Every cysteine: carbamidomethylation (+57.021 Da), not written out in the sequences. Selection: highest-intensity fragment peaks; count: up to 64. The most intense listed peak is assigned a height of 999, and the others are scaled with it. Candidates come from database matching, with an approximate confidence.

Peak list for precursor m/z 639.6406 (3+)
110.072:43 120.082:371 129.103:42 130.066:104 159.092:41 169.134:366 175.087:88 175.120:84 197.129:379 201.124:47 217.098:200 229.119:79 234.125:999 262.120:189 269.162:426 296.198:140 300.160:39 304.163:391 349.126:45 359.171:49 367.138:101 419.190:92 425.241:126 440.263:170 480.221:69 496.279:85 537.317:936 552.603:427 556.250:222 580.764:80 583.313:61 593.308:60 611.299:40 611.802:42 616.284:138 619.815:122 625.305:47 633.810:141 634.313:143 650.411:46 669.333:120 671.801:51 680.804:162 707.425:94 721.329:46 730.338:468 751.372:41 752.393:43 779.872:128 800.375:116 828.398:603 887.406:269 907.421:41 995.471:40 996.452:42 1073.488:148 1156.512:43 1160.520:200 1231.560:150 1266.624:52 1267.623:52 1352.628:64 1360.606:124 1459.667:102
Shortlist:
* NFPVVEASWSMLHDER (confidence 99%)
Formula: C85H125N23O26S
Monoisotopic mass: 1915.8887 Da
Precursor mass error: +5.9 ppm
Backbone bonds with an ion: 14 of 15
From protein: Ribitol-5-phosphate xylosyltransferase 1 (RXYLT1, Q9Y2B1)
Protein positions: 251-266
Taxon: Homo sapiens
Fragment annotation:
110.072 43 imm. H
120.082 371 imm. F
129.103 42 unknown
130.066 104 unknown
159.092 41 imm. W
169.134 366 int PV-CO
175.087 88 unknown
175.120 84 y1
197.129 379 int PV
201.124 47 int VE-CO
217.098 200 unknown
229.119 79 int VE
234.125 999 a2
262.120 189 b2
269.162 426 unknown
296.198 140 int PVV
300.160 39 unknown
304.163 391 y2
349.126 45 unknown
359.171 49 b3
367.138 101 unknown
419.190 92 y3
425.241 126 int PVVE
440.263 170 unknown
480.221 69 unknown
496.279 85 int PVVEA
537.317 936 unknown
552.603 427 y14(3+)
556.250 222 y4
580.764 80 y9(2+)
583.313 61 int PVVEAS
593.308 60 unknown
611.299 40 unknown
611.802 42 unknown
616.284 138 y10(2+)
619.815 122 unknown
625.305 47 unknown
633.810 141 unknown
634.313 143 unknown
650.411 46 unknown
669.333 120 y5
671.801 51 y11-H2O(2+)
680.804 162 y11(2+)
707.425 94 unknown
721.329 46 y12-H2O(2+)
730.338 468 y12(2+)
751.372 41 unknown
752.393 43 unknown
779.872 128 y13(2+)
800.375 116 y6
828.398 603 y14(2+)
887.406 269 y7
907.421 41 unknown
995.471 40 unknown
996.452 42 unknown
1073.488 148 y8
1156.512 43 unknown
1160.520 200 y9
1231.560 150 y10
1266.624 52 unknown
1267.623 52 unknown
1352.628 64 unknown
1360.606 124 y11
1459.667 102 y12

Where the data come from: The sample material stems from Homo sapiens. Proteins were cut into peptides with trypsin. Fragmented using HCD.